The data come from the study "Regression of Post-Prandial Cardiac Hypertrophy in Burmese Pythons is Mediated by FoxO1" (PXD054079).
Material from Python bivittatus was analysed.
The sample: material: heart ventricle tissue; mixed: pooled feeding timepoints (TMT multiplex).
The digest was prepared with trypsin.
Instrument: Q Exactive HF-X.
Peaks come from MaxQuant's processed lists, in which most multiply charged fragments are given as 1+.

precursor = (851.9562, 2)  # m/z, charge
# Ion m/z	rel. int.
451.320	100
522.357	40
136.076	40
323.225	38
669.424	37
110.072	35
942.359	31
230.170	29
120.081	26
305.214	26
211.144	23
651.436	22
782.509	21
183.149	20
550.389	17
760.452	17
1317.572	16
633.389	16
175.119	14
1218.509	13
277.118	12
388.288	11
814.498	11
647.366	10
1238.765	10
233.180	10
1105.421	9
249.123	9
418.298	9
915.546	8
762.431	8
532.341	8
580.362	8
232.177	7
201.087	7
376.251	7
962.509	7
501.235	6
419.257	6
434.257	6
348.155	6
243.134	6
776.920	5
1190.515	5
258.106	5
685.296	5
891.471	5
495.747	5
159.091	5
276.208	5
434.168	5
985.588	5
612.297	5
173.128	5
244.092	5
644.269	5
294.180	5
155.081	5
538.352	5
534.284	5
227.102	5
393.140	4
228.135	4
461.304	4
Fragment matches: 451.320 y1+, 522.357 y2+, 669.424 y3+, 782.509 y4+, 277.118 b2+, 501.235 b4-H2O+, 249.123 a2+, 120.081 imm(F), 305.214 cleaved tag
Candidate sequences:
  EFIEAEMALFAK(tmtpro) 80%
  another sequence or form 20%
Precursor neutral mass: 1701.898 Da